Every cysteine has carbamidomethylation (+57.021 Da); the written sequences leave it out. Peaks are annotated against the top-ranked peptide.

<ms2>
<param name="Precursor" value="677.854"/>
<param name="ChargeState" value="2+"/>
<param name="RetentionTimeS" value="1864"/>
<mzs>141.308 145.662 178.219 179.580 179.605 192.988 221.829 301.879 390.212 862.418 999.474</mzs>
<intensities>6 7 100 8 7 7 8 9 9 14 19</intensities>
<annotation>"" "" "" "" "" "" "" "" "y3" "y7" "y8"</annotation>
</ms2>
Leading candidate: IK[+114.0429]HACQLSQR
Assignment confidence: fairly high, 90%
Mods: a diglycine remnant of ubiquitin on K2 | Molecular formula: C55H95N21O17S | Monoisotopic mass: 1353.6936 Da | Backbone bonds with an ion: 3 of 9 | From protein: Pyridoxal-dependent decarboxylase domain-containing protein 1 (PDXDC1, Q6P996) | Location: 357-366 | Neutral mass: 1353.693 Da | Stretches of unproven order: I1-K2, A4-L7, S8-R10

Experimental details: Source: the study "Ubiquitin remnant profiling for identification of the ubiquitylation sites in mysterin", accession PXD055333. The sample comes from Homo sapiens. Experimental condition: strain: HEK293T; material: cells; genotype: mysterin RING finger and RZ finger mutant (H4014N/H4509A) overexpression; extract: K-ε-GG ubiquitin remnant peptide enrichment. Peptides were generated by digestion with trypsin. Which instrument and fragmentation? Orbitrap Fusion Lumos and HCD.